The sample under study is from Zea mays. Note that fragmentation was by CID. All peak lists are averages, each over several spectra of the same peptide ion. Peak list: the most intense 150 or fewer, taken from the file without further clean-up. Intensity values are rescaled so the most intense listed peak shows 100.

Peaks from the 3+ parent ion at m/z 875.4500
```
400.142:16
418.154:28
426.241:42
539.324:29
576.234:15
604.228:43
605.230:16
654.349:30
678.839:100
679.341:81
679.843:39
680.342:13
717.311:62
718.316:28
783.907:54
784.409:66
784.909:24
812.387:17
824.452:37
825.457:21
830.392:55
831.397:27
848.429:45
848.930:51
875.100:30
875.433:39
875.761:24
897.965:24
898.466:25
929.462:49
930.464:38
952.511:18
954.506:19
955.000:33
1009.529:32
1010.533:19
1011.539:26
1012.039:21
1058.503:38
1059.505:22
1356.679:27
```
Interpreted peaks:
ion	m/z
y(4)	426.241
y(5) +L	539.324
y(6) +D	654.349
y(8) +GL	824.452
y(9) +Q	952.511
y(10) +G	1009.529
y(13) +PSY	1356.679
y(13) 2+	678.839
y(15) 2+ +PL	783.907
y(16) 2+ +E	848.429
y(17) 2+ +V	897.965
y(18) 2+ +I	954.506
b(4)	418.154
b(5) +W	604.228
b(6) +L	717.311
b(7) +I	830.392
b(8) +V	929.462
b(9) +E	1058.503
b(4)-H2O	400.142
b(7)-H2O	812.387
a(5)	576.234
prec 3+	875.433
b(5) iso1	605.230
y(13) 2+ iso1	679.341
y(13) 2+ iso2	679.843
y(13) 2+ iso3	680.342
b(6) iso1	718.316
y(15) 2+ iso1	784.409
y(15) 2+ iso2	784.909
y(8) iso1	825.457
b(7) iso1	831.397
y(16) 2+ iso1	848.930
prec 3+ iso1	875.761
y(17) 2+ iso1	898.466
b(8) iso1	930.464
y(18) 2+ iso1	955.000
y(10) iso1	1010.533
b(9) iso1	1059.505
Best hit: DSSQWLIVEPLPSYGQGLDLPGPR
Confidence: 0.99
Mods: none
Molecular formula: C119H182N30O37
Cleavages seen: 13 of 23
Order taken from the database: D1-Q4, P10-L11, P12-Y14, G17-L18, P21-R24